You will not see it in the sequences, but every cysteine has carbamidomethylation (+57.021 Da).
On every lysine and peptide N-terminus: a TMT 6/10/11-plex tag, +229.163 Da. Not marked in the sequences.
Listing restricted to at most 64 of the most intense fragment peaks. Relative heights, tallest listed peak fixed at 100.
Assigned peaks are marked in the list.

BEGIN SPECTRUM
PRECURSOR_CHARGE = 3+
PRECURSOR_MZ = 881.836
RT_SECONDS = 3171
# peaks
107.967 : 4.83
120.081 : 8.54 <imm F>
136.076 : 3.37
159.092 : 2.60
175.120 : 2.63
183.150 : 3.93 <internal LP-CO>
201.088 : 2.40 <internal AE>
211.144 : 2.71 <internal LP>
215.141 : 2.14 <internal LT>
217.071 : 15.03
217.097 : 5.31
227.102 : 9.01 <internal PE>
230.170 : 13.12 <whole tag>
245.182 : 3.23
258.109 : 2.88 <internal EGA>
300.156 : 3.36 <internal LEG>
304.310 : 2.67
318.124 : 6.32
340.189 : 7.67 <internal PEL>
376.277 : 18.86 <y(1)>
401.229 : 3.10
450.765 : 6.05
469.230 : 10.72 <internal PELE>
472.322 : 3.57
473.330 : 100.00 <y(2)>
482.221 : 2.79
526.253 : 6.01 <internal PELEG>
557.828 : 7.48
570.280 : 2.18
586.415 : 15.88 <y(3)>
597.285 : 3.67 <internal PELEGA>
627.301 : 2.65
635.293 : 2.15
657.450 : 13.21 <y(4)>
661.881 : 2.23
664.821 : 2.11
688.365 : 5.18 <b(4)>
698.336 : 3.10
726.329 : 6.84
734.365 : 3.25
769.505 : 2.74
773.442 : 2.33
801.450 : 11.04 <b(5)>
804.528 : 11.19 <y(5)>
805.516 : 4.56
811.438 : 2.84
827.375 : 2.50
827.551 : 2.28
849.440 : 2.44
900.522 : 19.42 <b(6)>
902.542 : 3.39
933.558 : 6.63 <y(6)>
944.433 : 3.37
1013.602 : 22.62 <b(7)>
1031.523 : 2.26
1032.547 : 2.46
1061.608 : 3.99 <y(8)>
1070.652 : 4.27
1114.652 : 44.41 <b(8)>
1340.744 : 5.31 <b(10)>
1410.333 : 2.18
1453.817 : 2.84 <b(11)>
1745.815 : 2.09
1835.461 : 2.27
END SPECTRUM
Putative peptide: LGCQIVLTPELEGAEFALPK (99%)
Mods: only the fixed ones
Chemical formula: C115[13C]8H201N25[15N]2O34S
Theoretical neutral mass: 2642.4759 Da
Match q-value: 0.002
Order not shown by the fragments: L1-Q4, P9-E10, G13-A14

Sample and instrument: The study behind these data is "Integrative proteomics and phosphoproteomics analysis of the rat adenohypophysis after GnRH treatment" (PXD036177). Sample origin: Rattus norvegicus. Conditions of this sample: material: adenohypophysis; multiplexed conditions: negative control and GnRH (gonadorelin) treated. Protein cleavage by trypsin. Setup: Q Exactive HF, HCD.